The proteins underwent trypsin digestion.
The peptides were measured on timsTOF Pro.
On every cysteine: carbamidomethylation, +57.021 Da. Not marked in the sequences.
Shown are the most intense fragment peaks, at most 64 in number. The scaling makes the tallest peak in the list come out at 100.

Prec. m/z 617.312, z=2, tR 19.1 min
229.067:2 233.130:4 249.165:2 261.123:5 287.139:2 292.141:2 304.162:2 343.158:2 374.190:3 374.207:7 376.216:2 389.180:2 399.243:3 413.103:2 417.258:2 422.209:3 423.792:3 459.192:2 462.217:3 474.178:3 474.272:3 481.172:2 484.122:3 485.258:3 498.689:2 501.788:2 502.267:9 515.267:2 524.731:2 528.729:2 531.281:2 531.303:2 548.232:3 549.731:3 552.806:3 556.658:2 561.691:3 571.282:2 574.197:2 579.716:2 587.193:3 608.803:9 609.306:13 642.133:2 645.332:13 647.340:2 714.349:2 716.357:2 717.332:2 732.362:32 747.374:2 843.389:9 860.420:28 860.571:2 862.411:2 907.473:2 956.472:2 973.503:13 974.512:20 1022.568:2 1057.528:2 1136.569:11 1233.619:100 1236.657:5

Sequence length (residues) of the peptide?
The peptide has 10 residues.

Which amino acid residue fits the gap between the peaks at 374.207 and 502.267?
The spacing comes out at 128.060. That corresponds to glutamine (Q), residue mass 128.059.

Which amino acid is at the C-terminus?
Arginine, written R.

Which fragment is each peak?
y2 +ER 304.162
y5 +NNL 645.332
y6 +S 732.362
y7 +Q 860.420
y8 +I 973.503
y9 +Y 1136.569
b2 +PY 261.123
b3 +I 374.207
b4 +Q 502.267
y6-H2O 714.349
y7-NH3 843.389
y8-NH3 956.472
b5-H2O 571.282
a2 233.130
a4 474.272
precursor-NH3(2+) 608.803
precursor 1233.619
precursor-NH3(2+) isotope 609.306

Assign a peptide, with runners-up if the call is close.
PYIQSNNLER (firm, 99%)

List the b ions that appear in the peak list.
b2, b3 and b4.

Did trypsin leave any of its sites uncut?
Zero missed sites.